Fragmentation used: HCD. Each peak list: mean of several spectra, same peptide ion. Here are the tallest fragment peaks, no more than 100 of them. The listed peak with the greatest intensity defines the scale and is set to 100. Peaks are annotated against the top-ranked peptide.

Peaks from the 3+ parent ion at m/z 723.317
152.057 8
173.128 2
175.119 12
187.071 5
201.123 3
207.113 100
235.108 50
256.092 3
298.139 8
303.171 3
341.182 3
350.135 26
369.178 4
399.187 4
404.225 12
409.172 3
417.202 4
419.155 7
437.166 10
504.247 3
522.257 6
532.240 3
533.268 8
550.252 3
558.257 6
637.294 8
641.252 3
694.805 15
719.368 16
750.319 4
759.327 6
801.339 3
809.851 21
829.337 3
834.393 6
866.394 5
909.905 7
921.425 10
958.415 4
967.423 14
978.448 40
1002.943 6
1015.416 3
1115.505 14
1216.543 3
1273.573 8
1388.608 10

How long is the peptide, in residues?
21 amino acid residues.

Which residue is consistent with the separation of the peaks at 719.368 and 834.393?
Gap of 115.025 observed, consistent with residue mass 115.027 for aspartate (D).

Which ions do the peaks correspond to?
- 175.119: y1 +R
- 404.225: y4 +SAA
- 533.268: y5 +E
- 719.368: y7 +SV
- 834.393: y8 +D
- 921.425: y9 +S
- 978.448: y10 +G
- 1115.505: y11 +H
- 558.257: y11^2
- 1273.573: y13 +GT
- 637.294: y13^2
- 1388.608: y14 +N[Deamidated]
- 694.805: y14^2
- 759.327: y15^2 +E
- 809.851: y16^2 +T
- 866.394: y17^2 +L
- 909.905: y18^2 +S
- 967.423: y19^2 +D
- 1002.943: y20^2 +A
- 235.108: b2 +YA
- 350.135: b3 +D
- 437.166: b4 +S
- 550.252: b5 +L
- 750.319: y15-H2O^2
- 801.339: y16-NH3^2
- 958.415: y19-H2O^2
- 419.155: b4-H2O
- 532.240: b5-H2O
- 207.113: a2
- 409.172: a4
- 522.257: a5
- 173.128: internal-SL-CO
- 187.071: internal-AD
- 201.123: internal-SL
- 417.202: internal-DSLT

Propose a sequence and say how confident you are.
1. YADSLTEN[Deamidated]GTHGSDSVESAAR [99%]

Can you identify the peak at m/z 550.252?
What appears at m/z 550.252 is b5, namely the first 5 residues (YADSL), charge 1+.

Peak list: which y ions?
y1, y4, y5, y7, y8, y9, y10, y11, y13, y14, y15, y16, y17, y18, y19 and y20.

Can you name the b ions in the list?
b2, b3, b4 and b5.

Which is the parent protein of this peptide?
Nucleoside diphosphate kinase (ndk, P0A763), residues 107 to 127.